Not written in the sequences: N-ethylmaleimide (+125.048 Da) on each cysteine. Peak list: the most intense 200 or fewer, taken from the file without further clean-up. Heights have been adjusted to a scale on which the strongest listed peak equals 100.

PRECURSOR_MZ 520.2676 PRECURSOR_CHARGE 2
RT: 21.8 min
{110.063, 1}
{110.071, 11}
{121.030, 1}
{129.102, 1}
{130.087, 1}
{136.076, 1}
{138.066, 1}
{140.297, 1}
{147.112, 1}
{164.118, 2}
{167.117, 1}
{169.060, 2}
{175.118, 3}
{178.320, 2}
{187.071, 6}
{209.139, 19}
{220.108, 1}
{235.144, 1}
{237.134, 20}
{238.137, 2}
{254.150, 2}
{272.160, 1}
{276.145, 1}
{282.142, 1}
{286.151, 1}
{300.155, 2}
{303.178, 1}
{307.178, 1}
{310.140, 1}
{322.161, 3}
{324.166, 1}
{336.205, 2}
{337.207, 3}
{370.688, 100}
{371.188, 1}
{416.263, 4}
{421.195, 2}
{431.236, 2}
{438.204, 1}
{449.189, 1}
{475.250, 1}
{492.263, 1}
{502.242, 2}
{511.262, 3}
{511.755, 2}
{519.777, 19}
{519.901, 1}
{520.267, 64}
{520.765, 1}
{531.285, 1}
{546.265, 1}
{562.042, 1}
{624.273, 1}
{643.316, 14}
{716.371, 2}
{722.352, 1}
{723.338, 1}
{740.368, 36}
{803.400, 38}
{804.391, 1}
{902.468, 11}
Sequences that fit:
* HVSNADLQR (99%)
Modifications: none
Monoisotopic mass: 1038.5207 Da
Precursor mass error: -0.0 ppm
Matched intensity: 46%
Bond coverage: 7 of 8
Stretches of unproven order: N4-A5
Peak annotations:
175.118: y1
303.178: y2
416.263: y3
531.285: y4
716.371: y6
803.400: y7
902.468: y8
237.134: b2
324.166: b3
624.273: b6
286.151: y2-NH3
209.139: a2
511.262: parent-H2O++
511.755: parent-NH3++
520.267: parent++
300.155: int ADL
110.071: imm. H
238.137: b2 13C
520.765: parent++ 13C

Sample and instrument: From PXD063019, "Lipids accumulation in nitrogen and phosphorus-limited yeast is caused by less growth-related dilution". The study covers Yarrowia lipolytica and Rhodotorula toruloides. Recorded for this sample: strain: IFO0880; material: cells; method: label-free data-dependent acquisition, Orbitrap Fusion Lumos. Digest: trypsin. Fragmentation | HCD.